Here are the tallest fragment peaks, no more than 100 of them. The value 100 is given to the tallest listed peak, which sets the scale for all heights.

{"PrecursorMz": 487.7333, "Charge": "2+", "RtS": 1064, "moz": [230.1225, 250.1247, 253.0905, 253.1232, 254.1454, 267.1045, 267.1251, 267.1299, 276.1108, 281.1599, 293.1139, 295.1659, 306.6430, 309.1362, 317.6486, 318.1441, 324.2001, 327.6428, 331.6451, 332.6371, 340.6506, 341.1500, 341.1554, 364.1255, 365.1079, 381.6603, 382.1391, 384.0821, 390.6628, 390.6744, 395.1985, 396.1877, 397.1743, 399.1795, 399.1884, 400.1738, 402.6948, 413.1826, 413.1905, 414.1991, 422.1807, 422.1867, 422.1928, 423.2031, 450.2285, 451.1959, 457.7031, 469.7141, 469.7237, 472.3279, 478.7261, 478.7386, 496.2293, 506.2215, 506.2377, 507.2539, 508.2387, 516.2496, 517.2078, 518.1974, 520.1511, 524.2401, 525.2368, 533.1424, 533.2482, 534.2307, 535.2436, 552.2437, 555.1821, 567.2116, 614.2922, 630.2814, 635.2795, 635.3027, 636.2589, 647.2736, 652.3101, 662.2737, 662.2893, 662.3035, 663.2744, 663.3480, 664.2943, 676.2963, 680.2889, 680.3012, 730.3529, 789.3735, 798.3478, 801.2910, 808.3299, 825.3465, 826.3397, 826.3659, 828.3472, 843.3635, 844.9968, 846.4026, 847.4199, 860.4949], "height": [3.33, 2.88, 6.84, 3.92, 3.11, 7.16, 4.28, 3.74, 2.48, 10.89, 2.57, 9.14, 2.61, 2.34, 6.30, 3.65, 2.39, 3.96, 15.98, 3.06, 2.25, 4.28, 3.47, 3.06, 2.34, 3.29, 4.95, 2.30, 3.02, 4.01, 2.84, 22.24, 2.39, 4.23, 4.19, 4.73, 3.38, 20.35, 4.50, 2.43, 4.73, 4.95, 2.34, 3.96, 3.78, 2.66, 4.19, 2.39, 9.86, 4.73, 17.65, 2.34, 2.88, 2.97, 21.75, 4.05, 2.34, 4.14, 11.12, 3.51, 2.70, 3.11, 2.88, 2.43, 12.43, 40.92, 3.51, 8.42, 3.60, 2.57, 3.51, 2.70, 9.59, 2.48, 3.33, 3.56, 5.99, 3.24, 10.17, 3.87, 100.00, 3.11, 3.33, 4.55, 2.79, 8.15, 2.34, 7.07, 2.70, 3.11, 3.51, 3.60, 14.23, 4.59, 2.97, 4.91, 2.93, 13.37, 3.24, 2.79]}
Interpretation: QGIDHEYL
Estimated confidence: 0.99
Other candidates: none
Modifications: none
Intensity explained: 54%
Cleavages seen: 6 of 7
From protein: Peroxisomal sarcosine oxidase (Pipox, Q9D826)
Protein's organism: Mus musculus
Fragment matches:
663.27 b6-NH3
534.23 b5-NH3
396.19 b4-H2O
413.18 b7-H2O^2
478.73 p-H2O^2
331.65 b6-H2O^2
826.34 b7-NH3
846.40 y7
533.25 b5-H2O
281.16 b3-H2O
662.29 b6-H2O
295.17 y2
680.30 b6
789.37 y6
652.31 a6
382.14 int DHE
422.19 b7^2
843.36 b7
676.30 y5
267.13 b5-H2O^2
825.35 b7-H2O
364.13 int DHE-H2O
395.20 y6^2
293.11 int EY
414.20 b4
397.17 b4-NH3
340.65 b6^2

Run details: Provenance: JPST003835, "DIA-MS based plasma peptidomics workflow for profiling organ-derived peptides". The sample is from Mus musculus. Recorded for this sample: material: plasma; extract: endogenous peptide extract. Which protease was used? None; the peptides were measured undigested. The mass spectrometer used for acquisition was timsTOF HT.